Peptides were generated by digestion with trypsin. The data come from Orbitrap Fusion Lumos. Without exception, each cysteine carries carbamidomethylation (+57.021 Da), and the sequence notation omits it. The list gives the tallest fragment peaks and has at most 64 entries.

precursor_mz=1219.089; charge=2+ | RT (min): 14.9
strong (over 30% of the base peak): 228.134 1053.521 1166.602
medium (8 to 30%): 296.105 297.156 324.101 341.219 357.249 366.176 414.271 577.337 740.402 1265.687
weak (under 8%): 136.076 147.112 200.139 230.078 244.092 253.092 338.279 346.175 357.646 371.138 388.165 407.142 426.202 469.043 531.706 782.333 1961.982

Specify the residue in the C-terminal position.
That is lysine (K).

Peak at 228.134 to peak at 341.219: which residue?
The spacing comes out at 113.085. That corresponds to leucine or isoleucine (L/I), residue mass 113.084.

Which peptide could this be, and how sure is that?
LNICYTEDYVLPSEYYGPLK (confidence 99%)

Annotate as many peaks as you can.
y1 (147.112), y3 (357.249), y4 (414.271), y5 (577.337), y6 (740.402), y9 (1053.521), y10 (1166.602), y11 (1265.687), b2 (228.134), b3 (341.219), a2 (200.139), internal CY-CO (296.105), internal CY (324.101), internal NIC (388.165), imm. Y (136.076)

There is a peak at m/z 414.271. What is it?
m/z 414.271, ion y4, the last 4 residues (GPLK), charge 1+.

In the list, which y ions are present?
y1, y3, y4, y5, y6, y9, y10 and y11.